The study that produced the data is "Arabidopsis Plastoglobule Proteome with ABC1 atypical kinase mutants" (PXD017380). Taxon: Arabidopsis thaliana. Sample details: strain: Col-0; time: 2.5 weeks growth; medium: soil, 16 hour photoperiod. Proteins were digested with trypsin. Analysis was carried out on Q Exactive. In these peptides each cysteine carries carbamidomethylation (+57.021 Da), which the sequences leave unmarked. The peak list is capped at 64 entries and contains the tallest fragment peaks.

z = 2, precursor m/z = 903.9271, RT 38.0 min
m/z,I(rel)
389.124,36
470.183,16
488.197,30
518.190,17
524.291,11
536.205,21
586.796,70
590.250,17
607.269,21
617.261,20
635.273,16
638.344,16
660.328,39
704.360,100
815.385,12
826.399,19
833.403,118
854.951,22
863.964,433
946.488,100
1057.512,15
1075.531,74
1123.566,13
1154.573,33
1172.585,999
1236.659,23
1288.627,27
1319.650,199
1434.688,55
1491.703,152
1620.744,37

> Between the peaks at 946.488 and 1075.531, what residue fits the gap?
The step is 129.043; glutamate (E) has residue mass 129.043 and matches it.

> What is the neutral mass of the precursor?
Multiplying (m/z − 1.00728) by 2 gives a neutral mass of 1805.840 Da.

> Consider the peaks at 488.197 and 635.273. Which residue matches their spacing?
The step is 147.076; phenylalanine (F) has residue mass 147.068 and matches it.

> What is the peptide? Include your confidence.
1) VSEGDFPEIEGTEELR, 0.99

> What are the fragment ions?
704.360 → y6
833.403 → y7
946.488 → y8
1075.531 → y9
1172.585 → y10
586.796 → y10²⁺
1319.650 → y11
660.328 → y11²⁺
1434.688 → y12
1491.703 → y13
1620.744 → y14
488.197 → b5
635.273 → b6
815.385 → y7-H2O
1057.512 → y9-H2O
1154.573 → y10-H2O
617.261 → b6-H2O

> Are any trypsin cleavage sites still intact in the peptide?
None present.

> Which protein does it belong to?
Rhodanese-like domain-containing protein 10 (STR10, Q9SR92), residues 173 to 188; number of other genes with the same peptide: 4.

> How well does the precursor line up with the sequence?
Theory gives m/z 903.9232; the error is then +4.3 ppm.

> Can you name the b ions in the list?
b5 and b6.